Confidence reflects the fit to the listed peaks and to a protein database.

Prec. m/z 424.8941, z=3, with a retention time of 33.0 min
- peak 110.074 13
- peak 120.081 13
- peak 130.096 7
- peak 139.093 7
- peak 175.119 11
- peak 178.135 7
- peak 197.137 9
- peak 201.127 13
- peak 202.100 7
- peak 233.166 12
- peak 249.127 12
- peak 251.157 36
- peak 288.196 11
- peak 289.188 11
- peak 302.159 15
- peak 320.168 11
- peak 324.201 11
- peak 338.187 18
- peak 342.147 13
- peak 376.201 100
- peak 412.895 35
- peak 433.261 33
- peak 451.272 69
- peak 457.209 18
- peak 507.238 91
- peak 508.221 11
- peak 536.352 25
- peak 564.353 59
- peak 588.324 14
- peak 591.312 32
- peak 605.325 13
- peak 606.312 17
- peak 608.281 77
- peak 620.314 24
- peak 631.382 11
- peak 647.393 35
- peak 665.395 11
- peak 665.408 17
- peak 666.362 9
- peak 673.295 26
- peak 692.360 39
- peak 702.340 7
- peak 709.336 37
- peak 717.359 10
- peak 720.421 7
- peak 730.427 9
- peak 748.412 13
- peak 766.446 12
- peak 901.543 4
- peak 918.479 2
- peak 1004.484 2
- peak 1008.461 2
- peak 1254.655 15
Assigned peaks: imm. H 110.074, y1 175.119, b2 251.157, b3-H2O 320.168, b6-H2O++ 324.201, b3 338.187, y3 376.201, b4-H2O 433.261, b4 451.272, y4 507.238, b5 564.353, y5 608.281, b6-H2O 647.393, b6 665.395, y6 709.336, b7 766.446, y8-NH3 918.479
Sequences that fit:
1. HLSLLTTMSNR, very high, 99%
Mass error: -4.0 ppm
Intensity explained: 56%
Stretches of unproven order: H1-L2, S9-N10

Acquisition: The protease here was trypsin.